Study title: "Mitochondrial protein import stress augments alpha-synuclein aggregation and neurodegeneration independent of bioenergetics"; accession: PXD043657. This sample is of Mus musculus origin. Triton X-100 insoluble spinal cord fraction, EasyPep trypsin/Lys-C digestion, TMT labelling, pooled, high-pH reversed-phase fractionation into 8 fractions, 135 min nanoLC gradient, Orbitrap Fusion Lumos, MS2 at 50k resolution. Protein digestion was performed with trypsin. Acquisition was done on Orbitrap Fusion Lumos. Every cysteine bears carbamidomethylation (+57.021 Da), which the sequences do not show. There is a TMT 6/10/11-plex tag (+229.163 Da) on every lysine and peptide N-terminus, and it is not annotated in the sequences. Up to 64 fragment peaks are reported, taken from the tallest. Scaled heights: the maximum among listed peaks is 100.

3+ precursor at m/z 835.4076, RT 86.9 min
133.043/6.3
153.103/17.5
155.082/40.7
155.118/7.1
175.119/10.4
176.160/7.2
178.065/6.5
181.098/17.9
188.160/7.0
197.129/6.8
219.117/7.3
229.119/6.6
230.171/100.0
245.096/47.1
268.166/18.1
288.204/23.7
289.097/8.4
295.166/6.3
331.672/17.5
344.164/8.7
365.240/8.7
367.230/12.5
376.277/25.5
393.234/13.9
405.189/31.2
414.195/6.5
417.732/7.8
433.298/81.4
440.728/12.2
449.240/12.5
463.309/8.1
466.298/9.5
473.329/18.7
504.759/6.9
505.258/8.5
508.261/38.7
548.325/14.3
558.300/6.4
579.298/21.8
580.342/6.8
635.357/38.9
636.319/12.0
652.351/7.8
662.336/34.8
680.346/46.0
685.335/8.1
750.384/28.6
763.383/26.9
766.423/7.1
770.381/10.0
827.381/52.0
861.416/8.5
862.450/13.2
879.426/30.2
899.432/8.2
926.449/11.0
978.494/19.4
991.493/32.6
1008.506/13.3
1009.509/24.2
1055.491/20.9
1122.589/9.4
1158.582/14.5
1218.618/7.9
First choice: YDATM[Oxidation]VEINPM[Oxidation]VEDSDGK [0.99]
PTMs: oxidation on M5 and oxidation on M11; Chemical formula: C100[13C]8H172N22[15N]2O39S2; Calculated mass: 2503.1864 Da; Precursor error: +5.8 ppm; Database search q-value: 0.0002; From protein: Succinate--CoA ligase [ADP-forming] subunit beta, mitochondrial (Sucla2, Q9Z2I9); Stretches of unproven order: I8-M11
Peaks accounted for:
- VE internal, 229.119
- intact tag, 230.171
- PM[Oxidation] internal, 245.096
- PM[Oxidation]V internal, 344.164
- a1, 365.240
- y1, 376.277
- b1, 393.234
- y2, 433.298
- b2, 508.261
- y3, 548.325
- b3, 579.298
- y4, 635.357
- a4, 652.351
- b4-H2O, 662.336
- b4, 680.346
- y5, 750.384
- b5-CH4SO, 763.383
- b5, 827.381
- y6-H2O, 861.416
- b6-CH4SO, 862.450
- y6, 879.426
- b6, 926.449
- y7, 978.494
- b7-CH4SO, 991.493
- b7, 1055.491
- y9-CH4SO, 1158.582
- b9-CH4SO, 1218.618